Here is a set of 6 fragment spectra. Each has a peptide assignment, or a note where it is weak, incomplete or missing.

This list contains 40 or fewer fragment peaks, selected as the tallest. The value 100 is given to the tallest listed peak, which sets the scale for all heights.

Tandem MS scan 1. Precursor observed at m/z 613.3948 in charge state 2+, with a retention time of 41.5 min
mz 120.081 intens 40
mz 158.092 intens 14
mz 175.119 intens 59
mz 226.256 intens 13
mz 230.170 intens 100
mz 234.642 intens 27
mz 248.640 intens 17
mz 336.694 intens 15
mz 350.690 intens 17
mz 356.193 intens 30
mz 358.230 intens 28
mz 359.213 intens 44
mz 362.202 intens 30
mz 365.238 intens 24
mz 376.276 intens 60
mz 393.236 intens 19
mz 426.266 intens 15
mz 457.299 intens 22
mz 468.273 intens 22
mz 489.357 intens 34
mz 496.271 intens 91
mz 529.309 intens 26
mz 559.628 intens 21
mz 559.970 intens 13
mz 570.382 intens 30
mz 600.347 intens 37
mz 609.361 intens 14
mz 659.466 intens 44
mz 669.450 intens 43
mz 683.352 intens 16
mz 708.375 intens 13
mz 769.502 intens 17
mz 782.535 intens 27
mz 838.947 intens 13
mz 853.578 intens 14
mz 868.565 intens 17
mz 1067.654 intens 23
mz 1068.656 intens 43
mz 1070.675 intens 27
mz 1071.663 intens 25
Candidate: [TMT6plex]-QVLVLAPTR - firm
Mods: a TMT 6/10/11-plex tag on the N-terminus; Intensity explained: 35%; Backbone bonds with an ion: 7 of 8; Order not fixed by the main ion series: P7-T8
Fragment ions:
mz 120.081 intens 40 n/a
mz 158.092 intens 14 y_1-17
mz 175.119 intens 59 y_1
mz 226.256 intens 13 n/a
mz 230.170 intens 100 intact tag
mz 234.642 intens 27 n/a
mz 248.640 intens 17 n/a
mz 336.694 intens 15 n/a
mz 350.690 intens 17 n/a
mz 356.193 intens 30 y_3-17
mz 358.230 intens 28 b_1
mz 359.213 intens 44 n/a
mz 362.202 intens 30 n/a
mz 365.238 intens 24 n/a
mz 376.276 intens 60 n/a
mz 393.236 intens 19 n/a
mz 426.266 intens 15 y_8-17^2
mz 457.299 intens 22 b_2
mz 468.273 intens 22 n/a
mz 489.357 intens 34 n/a
mz 496.271 intens 91 n/a
mz 529.309 intens 26 n/a
mz 559.628 intens 21 n/a
mz 559.970 intens 13 n/a
mz 570.382 intens 30 b_3
mz 600.347 intens 37 n/a
mz 609.361 intens 14 n/a
mz 659.466 intens 44 n/a
mz 669.450 intens 43 b_4
mz 683.352 intens 16 n/a
mz 708.375 intens 13 n/a
mz 769.502 intens 17 y_7
mz 782.535 intens 27 b_5
mz 838.947 intens 13 n/a
mz 853.578 intens 14 b_6
mz 868.565 intens 17 y_8
mz 1067.654 intens 23 n/a
mz 1068.656 intens 43 n/a
mz 1070.675 intens 27 n/a
mz 1071.663 intens 25 n/a

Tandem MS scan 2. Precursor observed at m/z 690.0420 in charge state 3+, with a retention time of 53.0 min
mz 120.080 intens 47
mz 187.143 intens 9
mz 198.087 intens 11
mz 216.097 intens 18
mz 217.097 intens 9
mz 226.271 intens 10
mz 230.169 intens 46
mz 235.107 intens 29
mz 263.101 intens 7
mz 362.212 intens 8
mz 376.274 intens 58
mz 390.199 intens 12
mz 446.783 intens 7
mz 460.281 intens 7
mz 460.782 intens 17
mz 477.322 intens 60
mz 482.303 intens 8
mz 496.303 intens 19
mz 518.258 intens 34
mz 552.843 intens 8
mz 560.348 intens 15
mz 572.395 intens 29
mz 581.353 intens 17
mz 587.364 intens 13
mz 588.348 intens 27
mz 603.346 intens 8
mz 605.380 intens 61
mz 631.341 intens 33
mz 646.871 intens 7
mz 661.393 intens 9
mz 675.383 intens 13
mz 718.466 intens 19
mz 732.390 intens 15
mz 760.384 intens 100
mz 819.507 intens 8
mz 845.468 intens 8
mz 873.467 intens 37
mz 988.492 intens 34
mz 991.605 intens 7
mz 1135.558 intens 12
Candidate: [TMT6plex]-C[Carbamidomethyl]QLEIN[Deamidated]FNTLQTK[TMT6plex] - firm
Mods: a TMT 6/10/11-plex tag on the N-terminus, carbamidomethylation on C1, deamidation on N6 and a TMT 6/10/11-plex tag on K13; Intensity explained: 78%; Backbone bonds with an ion: 12 of 12; Order not fixed by the main ion series: none
Fragment ions:
mz 120.080 intens 47 immonium F
mz 187.143 intens 9 n/a
mz 198.087 intens 11 int NT-18
mz 216.097 intens 18 int NT
mz 217.097 intens 9 n/a
mz 226.271 intens 10 n/a
mz 230.169 intens 46 intact tag
mz 235.107 intens 29 int N[Deamidated]F-28
mz 263.101 intens 7 int N[Deamidated]F
mz 362.212 intens 8 n/a
mz 376.274 intens 58 y_1
mz 390.199 intens 12 b_1
mz 446.783 intens 7 n/a
mz 460.281 intens 7 n/a
mz 460.782 intens 17 n/a
mz 477.322 intens 60 y_2
mz 482.303 intens 8 n/a
mz 496.303 intens 19 n/a
mz 518.258 intens 34 b_2
mz 552.843 intens 8 n/a
mz 560.348 intens 15 n/a
mz 572.395 intens 29 n/a
mz 581.353 intens 17 n/a
mz 587.364 intens 13 y_3-18
mz 588.348 intens 27 y_3-17
mz 603.346 intens 8 a_3
mz 605.380 intens 61 y_3
mz 631.341 intens 33 b_3
mz 646.871 intens 7 n/a
mz 661.393 intens 9 n/a
mz 675.383 intens 13 n/a
mz 718.466 intens 19 y_4
mz 732.390 intens 15 a_4
mz 760.384 intens 100 b_4
mz 819.507 intens 8 y_5
mz 845.468 intens 8 a_5
mz 873.467 intens 37 b_5
mz 988.492 intens 34 b_6
mz 991.605 intens 7 n/a
mz 1135.558 intens 12 b_7

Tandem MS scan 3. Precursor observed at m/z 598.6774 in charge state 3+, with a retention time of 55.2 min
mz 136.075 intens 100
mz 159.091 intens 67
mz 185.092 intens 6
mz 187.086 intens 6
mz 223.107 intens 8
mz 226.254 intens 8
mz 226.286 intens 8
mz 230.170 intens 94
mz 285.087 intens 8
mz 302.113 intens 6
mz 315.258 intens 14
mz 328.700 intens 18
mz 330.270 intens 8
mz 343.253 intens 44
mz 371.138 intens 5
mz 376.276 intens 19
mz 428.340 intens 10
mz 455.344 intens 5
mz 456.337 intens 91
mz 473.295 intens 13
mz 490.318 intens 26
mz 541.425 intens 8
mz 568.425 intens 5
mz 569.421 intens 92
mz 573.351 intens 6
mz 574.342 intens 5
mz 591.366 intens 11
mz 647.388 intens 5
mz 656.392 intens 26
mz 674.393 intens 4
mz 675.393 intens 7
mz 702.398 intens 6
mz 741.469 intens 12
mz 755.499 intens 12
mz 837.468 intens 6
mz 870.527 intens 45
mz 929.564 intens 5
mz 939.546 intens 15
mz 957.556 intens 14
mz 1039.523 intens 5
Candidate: [TMT6plex]-LIIWDSYT[Dehydrated]TNK[TMT6plex] - good
Mods: a TMT 6/10/11-plex tag on the N-terminus, dehydration on T8 and a TMT 6/10/11-plex tag on K11; Intensity explained: 89%; Backbone bonds with an ion: 9 of 10; Order not fixed by the main ion series: Y7-T8
Fragment ions:
mz 136.075 intens 100 immonium Y
mz 159.091 intens 67 immonium W
mz 185.092 intens 6 int T[Dehydrated]T
mz 187.086 intens 6 n/a
mz 223.107 intens 8 n/a
mz 226.254 intens 8 n/a
mz 226.286 intens 8 n/a
mz 230.170 intens 94 intact tag
mz 285.087 intens 8 n/a
mz 302.113 intens 6 int WD
mz 315.258 intens 14 a_1
mz 328.700 intens 18 y_4-18^2
mz 330.270 intens 8 n/a
mz 343.253 intens 44 b_1
mz 371.138 intens 5 n/a
mz 376.276 intens 19 y_1
mz 428.340 intens 10 a_2
mz 455.344 intens 5 n/a
mz 456.337 intens 91 b_2
mz 473.295 intens 13 y_2-17
mz 490.318 intens 26 y_2
mz 541.425 intens 8 a_3
mz 568.425 intens 5 n/a
mz 569.421 intens 92 b_3
mz 573.351 intens 6 y_3-18
mz 574.342 intens 5 y_3-17
mz 591.366 intens 11 y_3
mz 647.388 intens 5 n/a
mz 656.392 intens 26 y_4-18
mz 674.393 intens 4 n/a
mz 675.393 intens 7 n/a
mz 702.398 intens 6 n/a
mz 741.469 intens 12 n/a
mz 755.499 intens 12 b_4
mz 837.468 intens 6 y_5
mz 870.527 intens 45 b_5
mz 929.564 intens 5 a_6
mz 939.546 intens 15 b_6-18
mz 957.556 intens 14 b_6
mz 1039.523 intens 5 y_7

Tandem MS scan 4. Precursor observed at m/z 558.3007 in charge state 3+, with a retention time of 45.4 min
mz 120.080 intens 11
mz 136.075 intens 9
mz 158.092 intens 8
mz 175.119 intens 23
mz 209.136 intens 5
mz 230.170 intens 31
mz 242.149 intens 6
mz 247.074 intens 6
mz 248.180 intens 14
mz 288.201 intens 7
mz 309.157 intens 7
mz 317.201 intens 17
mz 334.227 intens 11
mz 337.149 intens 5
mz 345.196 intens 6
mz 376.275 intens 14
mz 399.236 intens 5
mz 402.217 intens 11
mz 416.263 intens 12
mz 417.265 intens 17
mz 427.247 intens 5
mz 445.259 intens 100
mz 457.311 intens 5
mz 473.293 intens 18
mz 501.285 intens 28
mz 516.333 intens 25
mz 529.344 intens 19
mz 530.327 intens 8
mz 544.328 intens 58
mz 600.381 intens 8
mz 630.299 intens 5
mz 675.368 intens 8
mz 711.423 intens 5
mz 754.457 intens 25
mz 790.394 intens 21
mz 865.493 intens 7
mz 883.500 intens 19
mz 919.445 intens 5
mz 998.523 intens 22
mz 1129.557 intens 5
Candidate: [TMT6plex]-SQVMDEAT[Dehydrated]ALQLR - good
Mods: a TMT 6/10/11-plex tag on the N-terminus and dehydration on T8; Intensity explained: 74%; Backbone bonds with an ion: 11 of 12; Order not fixed by the main ion series: A7-T8
Fragment ions:
mz 120.080 intens 11 n/a
mz 136.075 intens 9 n/a
mz 158.092 intens 8 y_1-17
mz 175.119 intens 23 y_1
mz 209.136 intens 5 n/a
mz 230.170 intens 31 intact tag
mz 242.149 intens 6 int LQ
mz 247.074 intens 6 int MD
mz 248.180 intens 14 n/a
mz 288.201 intens 7 y_2
mz 309.157 intens 7 n/a
mz 317.201 intens 17 b_1
mz 334.227 intens 11 n/a
mz 337.149 intens 5 n/a
mz 345.196 intens 6 n/a
mz 376.275 intens 14 n/a
mz 399.236 intens 5 y_3-17
mz 402.217 intens 11 n/a
mz 416.263 intens 12 y_3
mz 417.265 intens 17 a_2
mz 427.247 intens 5 b_2-18
mz 445.259 intens 100 b_2
mz 457.311 intens 5 n/a
mz 473.293 intens 18 n/a
mz 501.285 intens 28 n/a
mz 516.333 intens 25 a_3
mz 529.344 intens 19 y_4
mz 530.327 intens 8 n/a
mz 544.328 intens 58 b_3
mz 600.381 intens 8 y_5
mz 630.299 intens 5 n/a
mz 675.368 intens 8 b_4
mz 711.423 intens 5 n/a
mz 754.457 intens 25 y_7
mz 790.394 intens 21 b_5
mz 865.493 intens 7 y_8-18
mz 883.500 intens 19 y_8
mz 919.445 intens 5 b_6
mz 998.523 intens 22 y_9
mz 1129.557 intens 5 y_10

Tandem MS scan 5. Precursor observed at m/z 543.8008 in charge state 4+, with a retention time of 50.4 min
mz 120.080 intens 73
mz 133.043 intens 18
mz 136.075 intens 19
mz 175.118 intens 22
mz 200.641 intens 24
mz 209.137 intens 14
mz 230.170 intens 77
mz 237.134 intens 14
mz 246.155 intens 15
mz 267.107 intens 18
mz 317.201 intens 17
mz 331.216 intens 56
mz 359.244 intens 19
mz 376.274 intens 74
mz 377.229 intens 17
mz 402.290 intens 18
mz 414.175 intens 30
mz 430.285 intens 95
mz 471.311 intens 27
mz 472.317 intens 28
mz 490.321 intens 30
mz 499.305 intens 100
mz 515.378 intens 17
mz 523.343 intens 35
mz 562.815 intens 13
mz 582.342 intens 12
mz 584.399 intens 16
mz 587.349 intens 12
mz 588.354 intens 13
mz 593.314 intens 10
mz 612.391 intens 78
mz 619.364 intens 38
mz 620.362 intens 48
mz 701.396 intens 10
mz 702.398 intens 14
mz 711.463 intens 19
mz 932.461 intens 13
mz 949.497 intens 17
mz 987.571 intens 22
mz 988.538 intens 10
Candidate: [TMT6plex]-TPALVFEHVNNTD[Dehydrated]FK[TMT6plex] - fair; or [TMT6plex]-TPALVFEHVNNT[Dehydrated]DFK[TMT6plex] - speculative
Fragment ions (first sequence):
mz 120.080 intens 73 immonium F
mz 133.043 intens 18 n/a
mz 136.075 intens 19 n/a
mz 175.118 intens 22 n/a
mz 200.641 intens 24 n/a
mz 209.137 intens 14 int HV-28
mz 230.170 intens 77 intact tag
mz 237.134 intens 14 int HV
mz 246.155 intens 15 n/a
mz 267.107 intens 18 int EH
mz 317.201 intens 17 n/a
mz 331.216 intens 56 b_1
mz 359.244 intens 19 y_1-17
mz 376.274 intens 74 y_1
mz 377.229 intens 17 n/a
mz 402.290 intens 18 n/a
mz 414.175 intens 30 int FEH
mz 430.285 intens 95 n/a
mz 471.311 intens 27 a_3
mz 472.317 intens 28 n/a
mz 490.321 intens 30 n/a
mz 499.305 intens 100 b_3
mz 515.378 intens 17 n/a
mz 523.343 intens 35 y_2
mz 562.815 intens 13 b_8^2
mz 582.342 intens 12 n/a
mz 584.399 intens 16 a_4
mz 587.349 intens 12 n/a
mz 588.354 intens 13 n/a
mz 593.314 intens 10 y_8^2
mz 612.391 intens 78 b_4
mz 619.364 intens 38 n/a
mz 620.362 intens 48 y_3
mz 701.396 intens 10 n/a
mz 702.398 intens 14 n/a
mz 711.463 intens 19 b_5
mz 932.461 intens 13 y_6-17
mz 949.497 intens 17 y_6
mz 987.571 intens 22 b_7
mz 988.538 intens 10 n/a

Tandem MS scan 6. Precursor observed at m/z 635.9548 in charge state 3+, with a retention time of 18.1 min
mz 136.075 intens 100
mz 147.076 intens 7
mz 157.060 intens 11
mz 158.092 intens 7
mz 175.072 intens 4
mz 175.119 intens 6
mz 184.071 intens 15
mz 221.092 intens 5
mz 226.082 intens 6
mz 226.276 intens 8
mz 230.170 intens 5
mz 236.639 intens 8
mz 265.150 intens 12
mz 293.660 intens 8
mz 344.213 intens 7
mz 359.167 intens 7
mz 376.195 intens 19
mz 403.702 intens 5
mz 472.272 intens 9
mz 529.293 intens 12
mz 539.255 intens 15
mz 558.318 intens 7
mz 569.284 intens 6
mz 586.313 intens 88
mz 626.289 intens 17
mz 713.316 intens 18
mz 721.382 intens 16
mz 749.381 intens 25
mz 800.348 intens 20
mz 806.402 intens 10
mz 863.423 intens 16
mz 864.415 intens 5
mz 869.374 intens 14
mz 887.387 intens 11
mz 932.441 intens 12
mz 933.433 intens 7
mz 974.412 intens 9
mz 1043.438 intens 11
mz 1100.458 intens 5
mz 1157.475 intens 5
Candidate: [TMT6plex]-NQGGYGGS[Dehydrated]SSSSSYGSGR - fair; or [TMT6plex]-NQGGYGGSS[Dehydrated]SSSSYGSGR - speculative
Fragment ions (first sequence):
mz 136.075 intens 100 immonium Y
mz 147.076 intens 7 int SS-28
mz 157.060 intens 11 int S[Dehydrated]S
mz 158.092 intens 7 y_1-17
mz 175.072 intens 4 int SS
mz 175.119 intens 6 y_1
mz 184.071 intens 15 int GGS[Dehydrated]
mz 221.092 intens 5 int GY
mz 226.082 intens 6 n/a
mz 226.276 intens 8 n/a
mz 230.170 intens 5 intact tag
mz 236.639 intens 8 n/a
mz 265.150 intens 12 n/a
mz 293.660 intens 8 n/a
mz 344.213 intens 7 b_1
mz 359.167 intens 7 y_4-17
mz 376.195 intens 19 y_4
mz 403.702 intens 5 n/a
mz 472.272 intens 9 b_2
mz 529.293 intens 12 b_3
mz 539.255 intens 15 y_5
mz 558.318 intens 7 a_4
mz 569.284 intens 6 b_4-17
mz 586.313 intens 88 b_4
mz 626.289 intens 17 y_6
mz 713.316 intens 18 y_7
mz 721.382 intens 16 a_5
mz 749.381 intens 25 b_5
mz 800.348 intens 20 y_8
mz 806.402 intens 10 b_6
mz 863.423 intens 16 b_7
mz 864.415 intens 5 n/a
mz 869.374 intens 14 y_9-18
mz 887.387 intens 11 y_9
mz 932.441 intens 12 b_8
mz 933.433 intens 7 n/a
mz 974.412 intens 9 y_10
mz 1043.438 intens 11 y_11
mz 1100.458 intens 5 y_12
mz 1157.475 intens 5 y_13

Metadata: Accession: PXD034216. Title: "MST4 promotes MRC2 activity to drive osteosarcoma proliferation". Sample organism: Homo sapiens. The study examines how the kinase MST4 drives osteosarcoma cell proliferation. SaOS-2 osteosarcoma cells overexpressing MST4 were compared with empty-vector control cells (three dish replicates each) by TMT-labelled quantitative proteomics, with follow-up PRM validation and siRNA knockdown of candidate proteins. Sample conditions: strain: SaOS-2; material: osteosarcoma cells; tmt mix: MST4 overexpression and empty vector control, three replicates each. The proteins were cleaved with trypsin. The peptide ions were fragmented by HCD; the mass spectrometer was Orbitrap Fusion.